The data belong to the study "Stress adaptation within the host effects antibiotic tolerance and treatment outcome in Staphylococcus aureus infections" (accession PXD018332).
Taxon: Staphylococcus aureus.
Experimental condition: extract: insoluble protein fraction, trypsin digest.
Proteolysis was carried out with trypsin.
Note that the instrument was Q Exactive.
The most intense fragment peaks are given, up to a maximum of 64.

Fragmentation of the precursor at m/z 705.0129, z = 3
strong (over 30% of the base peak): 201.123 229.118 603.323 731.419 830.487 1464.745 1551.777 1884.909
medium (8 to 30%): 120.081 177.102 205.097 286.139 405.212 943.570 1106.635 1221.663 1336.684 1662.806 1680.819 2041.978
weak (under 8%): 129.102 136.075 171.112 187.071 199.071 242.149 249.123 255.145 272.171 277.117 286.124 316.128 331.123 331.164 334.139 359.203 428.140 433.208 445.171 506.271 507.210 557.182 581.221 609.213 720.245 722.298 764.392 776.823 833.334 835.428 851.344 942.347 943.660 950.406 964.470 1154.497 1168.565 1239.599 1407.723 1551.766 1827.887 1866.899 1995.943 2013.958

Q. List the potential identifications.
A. VEGFESGADDYIVKPFSPR, probability 0.99

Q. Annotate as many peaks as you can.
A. 120.081 [Imm-F]; 136.075 [Imm-Y]; 177.102 [internal GF-CO]; 187.071 [internal EG]; 201.123 [a2+]; 205.097 [internal GF]; 229.118 [b2+]; 249.123 [internal FE-CO]; 255.145 [y2-NH3+]; 272.171 [y2+]; 277.117 [internal FE]; 286.139 [b3+]; 316.128 [internal EGF-H2O]; 331.123 [internal SGAD]; 334.139 [internal EGF]; 359.203 [y3+]; 405.212 [a4+]; 433.208 [b4+]; 506.271 [y4+]; 507.210 [internal DDYI]; 603.323 [y5+]; 731.419 [y6+]; 830.487 [y7+]; 943.570 [y8+]; 1106.635 [y9+]; 1221.663 [y10+]; 1336.684 [y11+]; 1407.723 [y12+]; 1464.745 [y13+]; 1551.777 [y14+]; 1662.806 [y15-H2O+]; 1680.819 [y15+]; 1827.887 [y16+]; 1866.899 [y17-H2O+]; 1884.909 [y17+]; 1995.943 [y18-H2O+]; 2013.958 [y18+]